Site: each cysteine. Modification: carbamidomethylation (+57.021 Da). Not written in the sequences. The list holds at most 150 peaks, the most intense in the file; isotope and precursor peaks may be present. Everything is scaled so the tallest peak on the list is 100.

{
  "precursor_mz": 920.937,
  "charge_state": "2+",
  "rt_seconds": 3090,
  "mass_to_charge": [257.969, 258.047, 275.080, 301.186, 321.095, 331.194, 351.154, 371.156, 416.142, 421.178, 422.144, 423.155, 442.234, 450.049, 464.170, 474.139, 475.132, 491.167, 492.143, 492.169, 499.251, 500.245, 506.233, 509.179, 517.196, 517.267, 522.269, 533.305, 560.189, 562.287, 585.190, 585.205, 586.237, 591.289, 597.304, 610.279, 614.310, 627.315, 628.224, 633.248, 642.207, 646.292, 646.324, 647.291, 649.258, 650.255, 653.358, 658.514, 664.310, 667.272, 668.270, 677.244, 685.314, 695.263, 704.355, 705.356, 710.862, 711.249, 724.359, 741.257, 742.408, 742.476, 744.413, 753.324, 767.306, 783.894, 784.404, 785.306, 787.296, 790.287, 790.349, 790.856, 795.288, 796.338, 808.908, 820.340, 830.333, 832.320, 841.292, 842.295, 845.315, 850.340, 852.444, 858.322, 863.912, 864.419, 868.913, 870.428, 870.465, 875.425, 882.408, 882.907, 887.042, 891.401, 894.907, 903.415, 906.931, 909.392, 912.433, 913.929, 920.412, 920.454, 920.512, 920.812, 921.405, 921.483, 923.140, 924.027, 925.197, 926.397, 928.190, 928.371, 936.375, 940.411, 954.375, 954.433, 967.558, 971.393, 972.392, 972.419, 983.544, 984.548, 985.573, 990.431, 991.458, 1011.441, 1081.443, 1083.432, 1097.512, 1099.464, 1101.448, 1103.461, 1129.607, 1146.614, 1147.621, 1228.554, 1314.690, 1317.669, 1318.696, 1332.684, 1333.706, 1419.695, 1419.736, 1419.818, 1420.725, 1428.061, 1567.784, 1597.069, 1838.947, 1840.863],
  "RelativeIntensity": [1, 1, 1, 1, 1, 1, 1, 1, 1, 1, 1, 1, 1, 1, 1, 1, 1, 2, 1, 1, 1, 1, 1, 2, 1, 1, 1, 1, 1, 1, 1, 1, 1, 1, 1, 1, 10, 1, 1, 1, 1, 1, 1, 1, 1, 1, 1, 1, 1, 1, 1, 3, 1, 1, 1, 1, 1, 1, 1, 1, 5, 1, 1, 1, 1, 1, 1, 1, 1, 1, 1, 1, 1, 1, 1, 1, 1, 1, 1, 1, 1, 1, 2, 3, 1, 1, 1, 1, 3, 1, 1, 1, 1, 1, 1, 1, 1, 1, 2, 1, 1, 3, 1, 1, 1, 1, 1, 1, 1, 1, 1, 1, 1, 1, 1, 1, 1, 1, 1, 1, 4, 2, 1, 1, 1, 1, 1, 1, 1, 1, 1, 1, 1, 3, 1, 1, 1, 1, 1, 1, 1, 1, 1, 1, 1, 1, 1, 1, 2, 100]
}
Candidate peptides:
- NCFSWYLQKPGESPK [0.99]
Mods: only the fixed ones; Elemental formula: C84H121N21O24S; Calculated mass: 1839.8614 Da; Matched intensity: 76%; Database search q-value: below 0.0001
Ion assignments:
mz,ion
1840.863,precursor
614.310,y6
742.408,y7
983.544,y9
870.465,y8
858.322,b6
1146.614,y10
677.244,b5-18
984.548,y9 13C
852.444,y8-18
912.433,precursor-17^2
491.167,b4-18
509.179,b4
591.289,int. WYLQ
1147.621,y10 13C
517.267,y5
422.144,b3
695.263,b5
331.194,y3
492.169,b4-18 13C
783.894,y13^2
1129.607,y10-17
790.349,b13-18^2
971.393,b7
954.375,b7-17
863.912,y14^2
533.305,int. YLQK
275.080,b2
1419.736,y12
442.234,y4-18
499.251,y5-18
841.292,b6-17
1332.684,y11
790.856,b13-18^2 13C
842.295,b6-17 13C
1099.464,b8
1314.690,y11-18
371.156,int. PGES
1081.443,b8-18
492.143,b4-17

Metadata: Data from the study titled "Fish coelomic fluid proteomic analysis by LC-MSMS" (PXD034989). Enzymatic digestion was performed using trypsin. The instrument in this experiment was timsTOF Pro.